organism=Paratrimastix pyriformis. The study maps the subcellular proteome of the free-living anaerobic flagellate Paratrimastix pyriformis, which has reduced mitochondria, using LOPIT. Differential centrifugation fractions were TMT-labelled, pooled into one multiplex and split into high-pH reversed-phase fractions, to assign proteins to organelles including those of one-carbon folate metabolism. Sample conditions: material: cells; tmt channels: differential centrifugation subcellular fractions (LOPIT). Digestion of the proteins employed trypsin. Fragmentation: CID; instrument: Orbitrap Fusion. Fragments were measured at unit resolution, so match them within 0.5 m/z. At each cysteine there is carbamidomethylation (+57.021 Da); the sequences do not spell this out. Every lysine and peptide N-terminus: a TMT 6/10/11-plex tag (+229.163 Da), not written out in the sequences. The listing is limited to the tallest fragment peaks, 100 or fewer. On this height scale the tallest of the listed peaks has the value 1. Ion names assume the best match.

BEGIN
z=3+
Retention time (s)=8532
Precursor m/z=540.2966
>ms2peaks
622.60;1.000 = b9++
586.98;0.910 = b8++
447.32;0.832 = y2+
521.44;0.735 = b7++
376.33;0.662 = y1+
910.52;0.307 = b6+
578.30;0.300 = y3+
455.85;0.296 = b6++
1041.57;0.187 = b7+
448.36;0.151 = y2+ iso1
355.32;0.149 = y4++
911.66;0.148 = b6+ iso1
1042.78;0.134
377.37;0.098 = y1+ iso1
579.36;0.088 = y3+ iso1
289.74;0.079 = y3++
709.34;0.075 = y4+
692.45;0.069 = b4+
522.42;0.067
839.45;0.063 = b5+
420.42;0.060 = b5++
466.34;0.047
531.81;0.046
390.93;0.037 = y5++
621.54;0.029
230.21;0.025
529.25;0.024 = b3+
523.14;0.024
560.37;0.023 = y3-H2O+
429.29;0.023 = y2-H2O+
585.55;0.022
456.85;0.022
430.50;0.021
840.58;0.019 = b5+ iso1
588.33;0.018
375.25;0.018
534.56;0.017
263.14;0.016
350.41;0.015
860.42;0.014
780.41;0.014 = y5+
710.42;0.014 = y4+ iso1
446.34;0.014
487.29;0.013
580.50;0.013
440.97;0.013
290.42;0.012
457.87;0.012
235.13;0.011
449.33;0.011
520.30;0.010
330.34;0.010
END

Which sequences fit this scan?
LADYFAMMAK
Certainty: 0.99